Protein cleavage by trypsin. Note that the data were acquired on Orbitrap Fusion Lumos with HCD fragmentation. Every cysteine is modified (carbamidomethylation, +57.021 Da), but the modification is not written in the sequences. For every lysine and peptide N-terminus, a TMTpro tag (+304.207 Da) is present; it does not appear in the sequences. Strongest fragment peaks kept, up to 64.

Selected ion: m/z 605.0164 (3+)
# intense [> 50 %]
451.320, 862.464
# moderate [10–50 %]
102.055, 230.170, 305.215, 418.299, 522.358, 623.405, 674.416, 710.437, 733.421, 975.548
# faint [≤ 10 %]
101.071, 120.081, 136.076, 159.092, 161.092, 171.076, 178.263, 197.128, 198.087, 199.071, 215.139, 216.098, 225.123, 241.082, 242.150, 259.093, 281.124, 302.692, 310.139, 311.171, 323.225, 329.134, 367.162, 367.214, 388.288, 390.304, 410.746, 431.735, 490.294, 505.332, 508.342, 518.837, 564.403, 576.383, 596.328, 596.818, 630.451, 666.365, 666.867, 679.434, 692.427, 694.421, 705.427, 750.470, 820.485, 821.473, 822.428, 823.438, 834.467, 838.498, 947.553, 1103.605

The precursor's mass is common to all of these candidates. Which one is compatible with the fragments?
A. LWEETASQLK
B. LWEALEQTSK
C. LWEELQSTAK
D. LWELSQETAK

Option: C; peptide: LWEELQSTAK.

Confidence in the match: confident, 99%
Assigned peaks:
101.071  Q immonium
102.055  E immonium
159.092  W immonium
198.087  int QS-18
216.098  int QS
241.082  int EE-18
242.150  int LQ
259.093  int EE
305.215  whole tag
390.304  a(1)
410.746  y(5)-18(2+)
418.299  b(1)
451.320  y(1)
505.332  y(2)-17
522.358  y(2)
576.383  a(2)
596.328  y(8)-18(2+)
596.818  y(8)-17(2+)
623.405  y(3)
692.427  y(4)-18
705.427  a(3)
710.437  y(4)
733.421  b(3)
820.485  y(5)-18
821.473  y(5)-17
834.467  a(4)
838.498  y(5)
862.464  b(4)
947.553  a(5)
975.548  b(5)
1103.605  b(6)